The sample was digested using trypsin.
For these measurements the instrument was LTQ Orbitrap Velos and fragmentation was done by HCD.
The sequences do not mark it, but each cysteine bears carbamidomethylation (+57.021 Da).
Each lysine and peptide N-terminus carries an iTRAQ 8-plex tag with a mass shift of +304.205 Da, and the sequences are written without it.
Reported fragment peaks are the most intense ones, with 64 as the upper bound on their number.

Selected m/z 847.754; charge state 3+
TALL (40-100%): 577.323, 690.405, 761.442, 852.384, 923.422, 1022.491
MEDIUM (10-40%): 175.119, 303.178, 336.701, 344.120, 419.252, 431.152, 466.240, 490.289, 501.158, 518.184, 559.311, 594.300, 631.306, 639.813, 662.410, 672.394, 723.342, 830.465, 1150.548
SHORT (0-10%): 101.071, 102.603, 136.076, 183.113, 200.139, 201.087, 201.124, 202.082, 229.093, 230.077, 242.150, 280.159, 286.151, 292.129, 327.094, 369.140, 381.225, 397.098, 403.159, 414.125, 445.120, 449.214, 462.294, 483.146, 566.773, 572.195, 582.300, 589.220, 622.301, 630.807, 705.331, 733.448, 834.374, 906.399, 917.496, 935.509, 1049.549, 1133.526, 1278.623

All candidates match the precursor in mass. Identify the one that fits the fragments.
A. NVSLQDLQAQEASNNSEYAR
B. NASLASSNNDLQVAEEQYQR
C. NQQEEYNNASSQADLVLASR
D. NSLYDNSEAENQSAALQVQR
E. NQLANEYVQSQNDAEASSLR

Final answer: B, NASLASSNNDLQVAEEQYQR. Matching the b and y ions to the spectrum gives 2 for A, 17 for B, 3 for C, 4 for D and 2 for E.

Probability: 99%
Assignments: 175.119 [y1 +R] | 303.178 [y2 +Q] | 466.240 [y3 +Y] | 594.300 [y4 +Q] | 723.342 [y5 +E] | 852.384 [y6 +E] | 923.422 [y7 +A] | 1022.491 [y8 +V] | 1150.548 [y9 +Q] | 419.252 [b1 +N] | 490.289 [b2 +A] | 577.323 [b3 +S] | 690.405 [b4 +L] | 761.442 [b5 +A] | 935.509 [b7 +SS] | 1049.549 [b8 +N] | 1278.623 [b10 +ND] | 286.151 [y2-17] | 449.214 [y3-17] | 705.331 [y5-18] | 834.374 [y6-18] | 906.399 [y7-17] | 1133.526 [y9-17] | 566.773 [y9-18(2+)] | 559.311 [b3-18] | 672.394 [b4-18] | 830.465 [b6-18] | 917.496 [b7-18] | 462.294 [a2] | 662.410 [a4] | 733.448 [a5] | 183.113 [internal SL-18] | 201.087 [internal AE] | 201.124 [internal SL] | 202.082 [internal SN] | 229.093 [internal NN] | 230.077 [internal ND] | 242.150 [internal LQ] | 292.129 [internal QY] | 344.120 [internal NND] | 403.159 [internal SSNN] | 431.152 [internal SNND] | 101.071 [imm. Q] | 136.076 [imm. Y]